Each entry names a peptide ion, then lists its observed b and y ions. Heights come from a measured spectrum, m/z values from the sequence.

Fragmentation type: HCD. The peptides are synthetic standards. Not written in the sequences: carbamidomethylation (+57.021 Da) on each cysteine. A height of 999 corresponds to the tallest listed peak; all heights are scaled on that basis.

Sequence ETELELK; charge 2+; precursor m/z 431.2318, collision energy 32
1) 260.197:999 [y2]
2) 147.113:609 [y1]
3) 502.324:579 [y4]
4) 631.366:430 [y5]
5) 389.239:390 [y3]
6) 231.098:100 [b2]
7) 732.414:100 [y6]
8) 473.224:30 [b4]
9) 251.665:10 [y4(2+)]

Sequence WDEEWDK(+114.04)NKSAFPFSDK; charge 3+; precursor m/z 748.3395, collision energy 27
1) 1028.966:999 [y16(2+)]
2) 971.453:929 [y15(2+)]
3) 593.293:819 [y5]
4) 898.430:679 [y8]
5) 842.410:599 [y13(2+)]
6) 749.370:440 [y12(2+)]
7) 906.931:370 [y14(2+)]
8) 302.114:320 [b2]
9) 691.857:290 [y11(2+)]
10) 740.361:290 [y6]
11) 811.398:230 [y7]
12) 349.172:160 [y3]
13) 147.113:140 [y1]
14) 560.199:140 [b4]
15) 431.156:110 [b3]
16) 262.140:90 [y2]
17) 1026.526:90 [y9]
18) 513.766:80 [y9(2+)]
19) 570.788:80 [y10(2+)]
20) 1140.568:80 [y10]
21) 496.240:60 [y4]
22) 1048.953:60 [b16(2+)]
23) 297.150:40 [y5(2+)]
24) 861.305:40 [b6]

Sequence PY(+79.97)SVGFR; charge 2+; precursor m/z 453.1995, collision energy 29
1) 565.309:999 [y5]
2) 808.339:999 [y6]
3) 341.090:380 [b2]
4) 379.209:290 [y3]
5) 175.119:280 [y1]
6) 428.122:170 [b3]
7) 478.277:150 [y4]
8) 584.212:100 [b5]
9) 527.190:90 [b4]
10) 322.187:50 [y2]
11) 731.280:40 [b6]

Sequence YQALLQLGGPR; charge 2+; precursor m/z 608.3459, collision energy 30
1) 924.562:999 [y9]
2) 292.129:470 [b2]
3) 740.441:400 [y7]
4) 363.166:310 [b3]
5) 853.525:310 [y8]
6) 627.357:260 [y6]
7) 386.215:140 [y4]
8) 499.299:140 [y5]
9) 476.250:60 [b4]
10) 329.193:40 [y3]
11) 272.172:20 [y2]
12) 589.334:20 [b5]
13) 1052.621:20 [y10]
14) 526.814:10 [y10(2+)]

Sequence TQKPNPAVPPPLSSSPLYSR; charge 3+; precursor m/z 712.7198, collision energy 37
1) 602.322:999 [y11(2+)]
2) 1106.584:529 [y10]
3) 896.447:400 [y8]
4) 650.848:280 [y12(2+)]
5) 836.462:250 [b8]
6) 1203.637:250 [y11]
7) 635.351:170 [y5]
8) 553.796:160 [y10(2+)]
9) 1009.531:160 [y9]
10) 1300.690:160 [y12]
11) 230.114:110 [b2]
12) 809.415:110 [y7]
13) 737.394:100 [b7]
14) 369.201:90 [b7(2+)]
15) 722.383:90 [y6]
16) 569.304:70 [b5]
17) 666.357:70 [b6]
18) 175.119:60 [y1]
19) 333.682:50 [b6(2+)]
20) 358.208:30 [b3]
21) 425.214:30 [y3]
22) 262.151:20 [y2]
23) 318.179:20 [y5(2+)]
24) 418.735:20 [b8(2+)]
25) 455.261:20 [b4]
26) 467.261:20 [b9(2+)]
27) 515.788:20 [b10(2+)]
28) 228.134:10 [b4(2+)]
29) 538.298:10 [y4]

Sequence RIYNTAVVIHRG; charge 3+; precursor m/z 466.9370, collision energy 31
1) 581.352:999 [y5]
2) 482.283:749 [y4]
3) 680.420:629 [y6]
4) 719.383:619 [b6]
5) 648.346:400 [b5]
6) 369.199:390 [y3]
7) 818.452:310 [b7]
8) 547.299:220 [b4]
9) 291.180:180 [y5(2+)]
10) 324.677:110 [b5(2+)]
11) 241.645:90 [y4(2+)]
12) 433.256:90 [b3]
13) 751.457:70 [y7]
14) 917.520:70 [b8]
15) 340.714:60 [y6(2+)]
16) 232.140:40 [y2]
17) 185.103:30 [y3(2+)]
18) 270.192:30 [b2]
19) 360.195:30 [b6(2+)]
20) 376.232:30 [y7(2+)]
21) 274.153:20 [b4(2+)]

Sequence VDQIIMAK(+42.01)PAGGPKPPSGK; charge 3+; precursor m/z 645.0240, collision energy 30
1) 992.552:999 [y11]
2) 343.161:639 [b3]
3) 739.413:410 [y15(2+)]
4) 496.780:350 [y11(2+)]
5) 682.871:350 [y14(2+)]
6) 485.272:290 [y5]
7) 581.833:230 [y12(2+)]
8) 456.245:200 [b4]
9) 617.351:190 [y13(2+)]
10) 215.103:110 [b2]
11) 795.955:110 [y16(2+)]
12) 824.462:100 [y9]
13) 147.113:80 [y1]
14) 710.420:60 [y7]
15) 895.500:50 [y10]
16) 1162.658:50 [y12]
17) 1233.695:50 [y13]
18) 767.441:40 [y8]
19) 204.134:20 [y2]
20) 388.219:20 [y4]
21) 569.329:20 [b5]
22) 613.367:20 [y6]
23) 700.370:20 [b6]
24) 917.498:20 [y18(2+)]
25) 448.253:10 [y10(2+)]

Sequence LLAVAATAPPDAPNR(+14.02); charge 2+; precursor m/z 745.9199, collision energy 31
1) 780.400:999 [y7]
2) 471.267:270 [y4]
3) 952.485:240 [y9]
4) 298.213:220 [b3]
5) 1094.559:220 [y11]
6) 851.437:210 [y8]
7) 1023.522:190 [y10]
8) 227.175:120 [b2]
9) 390.704:60 [y7(2+)]
10) 468.318:60 [b5]
11) 397.281:50 [b4]
12) 586.294:40 [y5]
13) 400.230:30 [y3]
14) 539.355:30 [b6]
15) 683.347:30 [y6]
16) 1193.627:30 [y12]
17) 1264.664:30 [y13]
18) 640.403:20 [b7]
19) 711.440:10 [b8]

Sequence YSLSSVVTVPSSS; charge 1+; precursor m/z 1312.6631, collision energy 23
1) 936.504:999 [b9]
2) 736.388:485 [b7]
3) 377.167:342 [y4]
4) 837.435:342 [b8]
5) 637.319:200 [b6]
6) 676.351:171 [y7]
7) 476.235:114 [y5]
8) 577.283:86 [y6]
9) 775.420:57 [y8]
10) 451.219:29 [b4]

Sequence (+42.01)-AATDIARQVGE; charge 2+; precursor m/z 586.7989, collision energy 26
1) 205.082:999 [y2]
2) 659.347:999 [y6]
3) 968.516:879 [b9]
4) 869.448:689 [b8]
5) 887.458:460 [y8]
6) 148.060:420 [y1]
7) 401.167:380 [b4]
8) 772.431:380 [y7]
9) 185.092:360 [b2]
10) 588.310:340 [y5]
11) 741.389:290 [b7]
12) 286.140:240 [b3]
13) 514.251:240 [b5]
14) 494.757:220 [y9(2+)]
15) 435.227:190 [b8(2+)]
16) 1025.537:190 [b10]
17) 304.150:150 [y3]
18) 988.506:120 [y9]
19) 371.198:110 [b7(2+)]
20) 484.762:90 [b9(2+)]
21) 585.288:80 [b6]
22) 432.209:60 [y4]
23) 386.719:40 [y7(2+)]
24) 513.272:40 [b10(2+)]

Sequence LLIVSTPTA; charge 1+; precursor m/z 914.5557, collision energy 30
1) 288.155:999 [y3]
2) 340.259:909 [b3]
3) 227.175:809 [b2]
4) 439.328:320 [b4]
5) 389.203:250 [y4]
6) 191.103:70 [y2]
7) 627.408:40 [b6]

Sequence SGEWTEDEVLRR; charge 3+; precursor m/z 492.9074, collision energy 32
1) 602.309:999 [y9(2+)]
2) 509.270:889 [y8(2+)]
3) 145.061:260 [b2]
4) 336.711:260 [y5(2+)]
5) 695.341:230 [y11(2+)]
6) 666.831:220 [y10(2+)]
7) 458.746:200 [y7(2+)]
8) 394.225:150 [y6(2+)]
9) 175.119:140 [y1]
10) 274.103:120 [b3]
11) 272.190:40 [y4(2+)]
12) 672.415:30 [y5]
13) 460.183:20 [b4]
14) 543.373:20 [y4]
15) 444.304:10 [y3]

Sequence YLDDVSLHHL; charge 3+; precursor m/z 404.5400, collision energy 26
1) 136.078:999 [imm Y]
2) 606.336:509 [y5]
3) 468.233:330 [y8(2+)]
4) 269.161:220 [y2]
5) 406.220:210 [y3]
6) 524.775:170 [y9(2+)]
7) 519.304:130 [y4]
8) 705.404:130 [y6]
9) 820.431:130 [y7]
10) 935.458:120 [y8]
11) 353.206:110 [y6(2+)]
12) 277.155:80 [b2]
13) 410.719:80 [y7(2+)]
14) 507.209:70 [b4]
15) 303.672:60 [y5(2+)]
16) 132.102:50 [y1]
17) 392.182:30 [b3]
18) 260.156:20 [y4(2+)]
19) 540.759:10 [b9(2+)]